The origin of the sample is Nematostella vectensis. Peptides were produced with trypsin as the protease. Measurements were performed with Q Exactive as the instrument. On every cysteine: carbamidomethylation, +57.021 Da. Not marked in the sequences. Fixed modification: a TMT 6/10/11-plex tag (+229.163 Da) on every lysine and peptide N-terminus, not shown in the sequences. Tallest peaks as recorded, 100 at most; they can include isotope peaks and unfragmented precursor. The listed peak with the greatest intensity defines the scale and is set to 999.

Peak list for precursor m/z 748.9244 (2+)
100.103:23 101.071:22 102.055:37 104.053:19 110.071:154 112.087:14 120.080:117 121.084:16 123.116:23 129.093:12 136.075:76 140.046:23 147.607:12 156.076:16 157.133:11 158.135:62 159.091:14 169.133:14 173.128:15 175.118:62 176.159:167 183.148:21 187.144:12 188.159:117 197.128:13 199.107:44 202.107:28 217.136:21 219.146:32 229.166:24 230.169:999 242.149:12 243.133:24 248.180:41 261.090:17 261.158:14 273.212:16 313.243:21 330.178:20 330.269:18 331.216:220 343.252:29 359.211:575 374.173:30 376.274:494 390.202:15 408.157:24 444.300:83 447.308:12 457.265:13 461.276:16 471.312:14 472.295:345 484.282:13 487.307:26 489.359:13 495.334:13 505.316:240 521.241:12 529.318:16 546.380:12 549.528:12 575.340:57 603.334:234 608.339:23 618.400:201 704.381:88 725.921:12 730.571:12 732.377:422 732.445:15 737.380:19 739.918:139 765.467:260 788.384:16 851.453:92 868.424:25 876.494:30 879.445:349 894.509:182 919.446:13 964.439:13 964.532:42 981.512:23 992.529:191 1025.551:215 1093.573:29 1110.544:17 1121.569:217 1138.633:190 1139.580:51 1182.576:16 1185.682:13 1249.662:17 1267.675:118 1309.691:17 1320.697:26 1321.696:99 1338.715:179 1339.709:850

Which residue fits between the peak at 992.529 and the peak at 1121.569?
The residue matching the gap of 129.040 is glutamate (E), residue mass 129.043.

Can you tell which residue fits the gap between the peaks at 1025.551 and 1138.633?
A gap of 113.082 fits leucine or isoleucine (L/I), residue mass 113.084.

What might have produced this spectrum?
1. ELMEFLEK: 0.99

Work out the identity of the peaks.
* 230.169 = cleaved tag
* 359.211 = b1
* 376.274 = y1
* 732.377 = b4
* 879.445 = b5
* 472.295 = b2
* 765.467 = y4
* 505.316 = y2
* 603.334 = b3
* 331.216 = a1
* 1121.569 = b7
* 1025.551 = y6
* 618.400 = y3
* 992.529 = b6
* 1138.633 = y7
* 894.509 = y5
* 739.918 = precursor-H2O++
* 120.080 = Imm-F
* 851.453 = a5
* 704.381 = a4
* 444.300 = a2
* 575.340 = a3
* 964.532 = a6
* 102.055 = Imm-E
* 876.494 = y5-H2O
* 374.173 = internal LME
* 1093.573 = a7
* 487.307 = y2-H2O
* 408.157 = internal MEF
* 243.133 = internal LE
* 104.053 = Imm-M
* 261.090 = internal ME
* 121.084 = Imm-F M+1
* 390.202 = internal EFL
* 261.158 = internal FL
* 521.241 = internal LMEF

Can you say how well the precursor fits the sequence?
Computed m/z 748.9254, giving -1.3 ppm error.